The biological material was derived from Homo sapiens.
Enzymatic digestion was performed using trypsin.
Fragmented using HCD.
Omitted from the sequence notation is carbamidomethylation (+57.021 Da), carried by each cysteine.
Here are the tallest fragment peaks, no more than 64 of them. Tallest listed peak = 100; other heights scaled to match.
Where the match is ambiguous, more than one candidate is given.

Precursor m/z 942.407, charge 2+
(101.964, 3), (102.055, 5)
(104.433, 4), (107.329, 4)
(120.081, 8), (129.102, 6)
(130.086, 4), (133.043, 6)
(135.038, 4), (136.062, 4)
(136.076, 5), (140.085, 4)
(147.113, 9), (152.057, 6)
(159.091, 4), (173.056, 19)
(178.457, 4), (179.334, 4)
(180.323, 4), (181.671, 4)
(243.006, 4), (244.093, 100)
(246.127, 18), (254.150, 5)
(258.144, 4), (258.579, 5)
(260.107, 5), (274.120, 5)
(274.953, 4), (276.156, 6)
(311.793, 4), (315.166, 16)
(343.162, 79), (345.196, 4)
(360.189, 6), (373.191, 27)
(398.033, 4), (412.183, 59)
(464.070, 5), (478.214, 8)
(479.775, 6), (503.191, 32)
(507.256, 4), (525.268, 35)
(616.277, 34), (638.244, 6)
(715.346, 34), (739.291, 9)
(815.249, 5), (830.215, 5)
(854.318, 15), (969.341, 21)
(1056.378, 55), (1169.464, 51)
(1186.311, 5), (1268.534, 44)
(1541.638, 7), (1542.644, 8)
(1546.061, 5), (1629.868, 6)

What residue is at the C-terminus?
Lysine (K).

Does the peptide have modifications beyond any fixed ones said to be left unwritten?
Yes, the peptide has carbamylation on the N-terminus.

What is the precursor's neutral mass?
1882.799 Da, which is the difference m/z − 1.00728 multiplied by 2.

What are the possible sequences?
[Carbamyl]-EAVCIVLSDDTCSDEK
Probability: 0.99

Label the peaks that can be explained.
102.06 is Imm-E | 129.10 is y1-H2O | 130.09 is y1-NH3 | 133.04 is Imm-C(cam) | 147.11 is y1 | 173.06 is b1 | 244.09 is b2 | 246.13 is internal-CI-CO | 258.14 is y2-H2O | 260.11 is internal-VC | 274.12 is internal-CI | 276.16 is y2 | 315.17 is a3 | 343.16 is b3 | 373.19 is internal-VCI | 478.21 is y4 | 503.19 is b4 | 616.28 is b5 | 638.24 is y5 | 715.35 is b6 | 739.29 is y6 | 854.32 is y7 | 969.34 is y8 | 1056.38 is y9 | 1169.46 is y10 | 1268.53 is y11 | 1541.64 is y13 | 1542.64 is y13 isotope

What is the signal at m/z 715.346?
m/z 715.346 corresponds to b6, i.e. the first 6 residues (EAVCIV), charge 1+.

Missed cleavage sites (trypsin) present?
It has none.

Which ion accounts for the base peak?
m/z 244.093 is assigned as b2, that is, the first 2 residues (EA), charge 1+.